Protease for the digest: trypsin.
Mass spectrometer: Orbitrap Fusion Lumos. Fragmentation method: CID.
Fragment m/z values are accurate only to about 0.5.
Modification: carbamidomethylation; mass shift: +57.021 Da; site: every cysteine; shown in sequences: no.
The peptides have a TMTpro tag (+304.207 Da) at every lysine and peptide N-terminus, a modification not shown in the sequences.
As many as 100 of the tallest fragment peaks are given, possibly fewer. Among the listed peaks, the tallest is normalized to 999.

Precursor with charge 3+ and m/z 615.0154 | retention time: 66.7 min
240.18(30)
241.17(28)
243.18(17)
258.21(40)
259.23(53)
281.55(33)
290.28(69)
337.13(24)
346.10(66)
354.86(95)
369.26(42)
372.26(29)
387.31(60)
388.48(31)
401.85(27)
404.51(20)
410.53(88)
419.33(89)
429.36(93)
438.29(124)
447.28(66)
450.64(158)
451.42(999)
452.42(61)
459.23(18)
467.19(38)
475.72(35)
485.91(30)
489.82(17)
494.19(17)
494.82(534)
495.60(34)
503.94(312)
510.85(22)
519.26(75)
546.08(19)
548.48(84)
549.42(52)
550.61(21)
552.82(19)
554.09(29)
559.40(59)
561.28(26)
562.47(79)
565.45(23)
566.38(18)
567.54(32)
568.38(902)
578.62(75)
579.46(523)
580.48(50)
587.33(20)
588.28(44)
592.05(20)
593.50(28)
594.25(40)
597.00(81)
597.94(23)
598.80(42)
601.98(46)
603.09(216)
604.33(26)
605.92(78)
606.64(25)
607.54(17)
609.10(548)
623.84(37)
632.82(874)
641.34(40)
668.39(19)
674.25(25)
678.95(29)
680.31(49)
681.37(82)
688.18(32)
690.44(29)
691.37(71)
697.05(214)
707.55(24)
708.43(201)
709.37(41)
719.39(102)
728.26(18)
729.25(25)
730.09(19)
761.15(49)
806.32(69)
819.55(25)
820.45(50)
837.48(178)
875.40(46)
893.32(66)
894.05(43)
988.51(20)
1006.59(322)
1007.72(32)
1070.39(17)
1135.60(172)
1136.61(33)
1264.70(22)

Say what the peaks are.
451.42: y1 | 579.46: y2 | 708.43: y3 | 354.86: y3(2+) | 837.48: y4 | 419.33: y4(2+) | 719.39: b4 | 447.28: b6(2+) | 1006.59: b7 | 503.94: b7(2+) | 1135.60: b8 | 568.38: b8(2+) | 1264.70: b9 | 632.82: b9(2+) | 697.05: b10(2+) | 690.44: y3-H2O | 820.45: y4-NH3 | 438.29: b6-H2O(2+) | 494.82: b7-H2O(2+) | 609.10: parent-H2O(3+) | 452.42: y1 isotope | 580.48: y2 isotope | 709.37: y3 isotope | 1007.72: b7 isotope | 1136.61: b8 isotope

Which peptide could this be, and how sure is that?
1. DVLSSSLEEQK [99%]

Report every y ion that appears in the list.
y1, y2, y3 and y4.

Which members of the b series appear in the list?
b4, b6, b7, b8, b9 and b10.

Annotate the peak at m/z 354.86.
mz=354.86; ion=y3(2+); description=the last 3 residues (EQK), charge 2+